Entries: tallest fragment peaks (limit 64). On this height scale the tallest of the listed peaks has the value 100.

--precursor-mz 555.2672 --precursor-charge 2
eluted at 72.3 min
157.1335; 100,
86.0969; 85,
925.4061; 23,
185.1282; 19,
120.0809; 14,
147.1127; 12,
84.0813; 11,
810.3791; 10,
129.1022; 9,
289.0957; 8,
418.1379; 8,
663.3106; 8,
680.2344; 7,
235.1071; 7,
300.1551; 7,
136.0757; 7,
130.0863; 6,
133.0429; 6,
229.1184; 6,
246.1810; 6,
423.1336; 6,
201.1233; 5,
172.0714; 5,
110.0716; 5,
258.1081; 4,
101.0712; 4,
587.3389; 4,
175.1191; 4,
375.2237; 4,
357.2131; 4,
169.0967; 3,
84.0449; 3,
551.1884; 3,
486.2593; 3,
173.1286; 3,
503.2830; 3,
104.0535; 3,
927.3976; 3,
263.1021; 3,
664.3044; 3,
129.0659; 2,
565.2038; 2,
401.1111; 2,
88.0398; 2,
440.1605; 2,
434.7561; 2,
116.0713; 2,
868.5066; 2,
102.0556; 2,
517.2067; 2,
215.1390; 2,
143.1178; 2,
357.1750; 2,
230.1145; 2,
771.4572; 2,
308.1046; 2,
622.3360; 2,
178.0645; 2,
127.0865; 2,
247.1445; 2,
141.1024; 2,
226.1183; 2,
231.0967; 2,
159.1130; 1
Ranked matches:
1) AIDFC[Carbamidomethyl]QEVK	confident
Elemental formula: C48H76N12O16S
Mass error: -2.2 ppm
Bond coverage: 7 of 8
Order taken from the database: A1-I2
Labelled peaks: 84.0449: imm E-H2O; 84.0813: imm K-NH3; 86.0969: imm L/I; 88.0398: imm D; 101.0712: imm Q; 102.0556: imm E; 120.0809: imm F; 129.1022: y1-H2O; 130.0863: y1-NH3; 133.0429: imm C(cam); 147.1127: y1; 157.1335: a2; 185.1282: b2; 201.1233: internal ID-CO; 229.1184: internal ID; 230.1145: internal QE-CO; 235.1071: internal DF-CO; 246.1810: y2; 258.1081: internal QE; 263.1021: internal DF; 289.0957: internal C[Carbamidomethyl]Q; 300.1551: b3; 308.1046: internal FC[Carbamidomethyl]; 357.1750: internal QEV; 357.2131: y3-H2O; 375.2237: y3; 418.1379: internal C[Carbamidomethyl]QE; 423.1336: internal DFC[Carbamidomethyl]; 486.2593: y4-NH3; 503.2830: y4; 517.2067: internal C[Carbamidomethyl]QEV; 551.1884: internal DFC[Carbamidomethyl]Q; 565.2038: internal FC[Carbamidomethyl]QE; 663.3106: y5; 810.3791: y6; 925.4061: y7

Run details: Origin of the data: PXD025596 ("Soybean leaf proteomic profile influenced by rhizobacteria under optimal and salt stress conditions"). The analysed material came from Glycine max. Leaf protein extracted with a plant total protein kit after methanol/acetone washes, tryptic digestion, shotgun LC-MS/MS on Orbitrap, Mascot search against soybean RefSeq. Recorded for this sample: material: leaf; setting: growth chamber, vermiculite; time: 28 days after planting. Digestion of the proteins employed trypsin. Recorded on Q Exactive HF.